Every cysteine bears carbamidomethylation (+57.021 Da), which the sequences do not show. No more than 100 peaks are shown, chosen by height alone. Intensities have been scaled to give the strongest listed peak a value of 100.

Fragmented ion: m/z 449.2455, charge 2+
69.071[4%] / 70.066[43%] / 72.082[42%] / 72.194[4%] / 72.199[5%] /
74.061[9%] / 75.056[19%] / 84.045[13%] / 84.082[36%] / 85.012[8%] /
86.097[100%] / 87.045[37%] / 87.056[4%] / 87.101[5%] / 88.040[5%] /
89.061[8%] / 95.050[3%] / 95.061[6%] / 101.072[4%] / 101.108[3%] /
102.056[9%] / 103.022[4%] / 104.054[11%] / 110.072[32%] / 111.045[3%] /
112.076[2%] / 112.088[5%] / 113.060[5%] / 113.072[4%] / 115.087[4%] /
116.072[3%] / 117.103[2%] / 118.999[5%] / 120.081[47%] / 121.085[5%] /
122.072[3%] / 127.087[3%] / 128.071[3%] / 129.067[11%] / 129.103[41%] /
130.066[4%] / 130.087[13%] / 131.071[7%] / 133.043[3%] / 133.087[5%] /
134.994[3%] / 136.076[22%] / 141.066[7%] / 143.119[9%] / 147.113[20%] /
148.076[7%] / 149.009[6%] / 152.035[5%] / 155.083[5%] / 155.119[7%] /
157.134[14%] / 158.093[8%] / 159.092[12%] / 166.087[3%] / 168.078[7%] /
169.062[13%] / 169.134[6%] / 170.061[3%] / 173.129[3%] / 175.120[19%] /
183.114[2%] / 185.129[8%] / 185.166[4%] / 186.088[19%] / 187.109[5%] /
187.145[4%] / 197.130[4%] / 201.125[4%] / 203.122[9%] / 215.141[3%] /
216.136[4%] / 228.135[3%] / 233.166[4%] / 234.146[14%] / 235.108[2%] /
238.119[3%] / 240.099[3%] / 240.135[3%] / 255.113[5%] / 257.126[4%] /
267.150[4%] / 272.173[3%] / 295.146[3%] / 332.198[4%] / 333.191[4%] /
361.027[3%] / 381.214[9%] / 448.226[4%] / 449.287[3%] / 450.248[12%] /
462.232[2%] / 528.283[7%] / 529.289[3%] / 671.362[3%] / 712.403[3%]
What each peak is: 84.045 immonium Q-NH3 | 84.082 immonium K-NH3 | 86.097 immonium L/I | 87.101 immonium L/I 13C | 101.072 immonium Q | 101.108 immonium K | 120.081 immonium F | 121.085 immonium F 13C | 129.103 y1-H2O | 130.087 y1-NH3 | 147.113 y1 | 158.093 a2 | 168.078 b2-H2O | 169.062 b2-NH3 | 186.088 b2 | 216.136 y2-H2O | 234.146 y2 | 240.099 b3-NH3 | 257.126 b3 | 332.198 internal AIF | 381.214 y3 | 528.283 y4 | 529.289 y4 13C | 712.403 y6
Peptide: GQAIFFSK
Probability: 0.99
PTMs: none; Chemical formula: C43H64N10O11; Monoisotopic mass: 896.4756 Da; Mass error: +0.9 ppm; Matched intensity: 41%; Backbone bonds with an ion: 6 of 7; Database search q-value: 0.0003

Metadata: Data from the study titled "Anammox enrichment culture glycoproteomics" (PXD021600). Species in the dataset: Candidatus Kuenenia stuttgartensis and Candidatus Brocadia sapporoensis. Experimental condition: material: enrichment culture biomass. Digest: trypsin. Spectra were acquired by HCD fragmentation; the instrument was Q Exactive.